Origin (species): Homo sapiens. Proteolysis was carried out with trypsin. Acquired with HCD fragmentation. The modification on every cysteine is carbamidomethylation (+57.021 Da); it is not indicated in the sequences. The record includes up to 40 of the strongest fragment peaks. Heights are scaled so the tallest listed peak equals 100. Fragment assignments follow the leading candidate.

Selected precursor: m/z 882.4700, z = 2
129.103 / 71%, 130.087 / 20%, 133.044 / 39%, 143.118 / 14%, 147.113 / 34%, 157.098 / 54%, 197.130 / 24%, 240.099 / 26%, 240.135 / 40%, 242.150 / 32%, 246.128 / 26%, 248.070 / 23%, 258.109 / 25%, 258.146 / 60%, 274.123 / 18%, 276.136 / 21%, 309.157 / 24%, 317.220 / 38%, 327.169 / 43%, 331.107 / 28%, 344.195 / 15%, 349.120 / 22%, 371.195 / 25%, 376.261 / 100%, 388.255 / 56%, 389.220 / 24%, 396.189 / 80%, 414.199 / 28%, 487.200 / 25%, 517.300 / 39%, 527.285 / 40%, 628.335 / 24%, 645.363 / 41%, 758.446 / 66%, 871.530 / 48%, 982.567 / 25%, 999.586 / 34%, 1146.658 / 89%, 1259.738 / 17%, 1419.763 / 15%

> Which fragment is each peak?
y1	147.113
y3	317.220
y4	388.255
y5	517.300
y6	645.363
y7	758.446
y8	871.530
y9	999.586
y10	1146.658
y11	1259.738
y12	1419.763
b1	157.098
b2	258.146
y1-NH3	130.087
y6-NH3	628.335
y9-NH3	982.567
b2-H2O	240.135
b3-H2O	327.169
b4-H2O	487.200
a1	129.103
internal QE-H2O	240.099
internal QL	242.150
internal CI-CO	246.128
internal SC	248.070
internal QE	258.109
internal CI	274.123
internal FQ	276.136
internal TSC-H2O	331.107
internal TSC	349.120
internal LQE	371.195
internal IFQ	389.220
C(cam) immonium	133.044

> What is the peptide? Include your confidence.
[+43.0058]-ITSCIFQLLQEAGIK
How sure: secure, 99%

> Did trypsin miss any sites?
Zero.

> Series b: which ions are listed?
b1 and b2.

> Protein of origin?
Bifunctional phosphoribosylaminoimidazole carboxylase/phosphoribosylaminoimidazole succinocarboxamide synthetase (PAICS, P22234), residues 60 to 74.